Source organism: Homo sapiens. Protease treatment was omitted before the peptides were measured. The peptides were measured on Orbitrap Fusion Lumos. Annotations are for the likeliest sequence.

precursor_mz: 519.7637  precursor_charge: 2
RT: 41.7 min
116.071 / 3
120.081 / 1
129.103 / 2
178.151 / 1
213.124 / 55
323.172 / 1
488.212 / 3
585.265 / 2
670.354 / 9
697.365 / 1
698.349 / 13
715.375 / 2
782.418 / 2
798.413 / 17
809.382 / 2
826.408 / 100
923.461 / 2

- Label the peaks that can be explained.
  826.408 b7
213.124 y2
798.413 a7
698.349 b6
670.354 a6
116.071 y1
488.212 b4
585.265 b5
809.382 b7-NH3
923.461 b8
323.172 y3-H2O

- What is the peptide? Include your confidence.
  1. SERDPIQPP (prob. 99%)

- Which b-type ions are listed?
  b4, b5, b6, b7 and b8.

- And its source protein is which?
  Ubiquitin carboxyl-terminal hydrolase 19 (USP19, O94966), residues 903 to 911.

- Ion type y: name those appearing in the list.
  y1 and y2.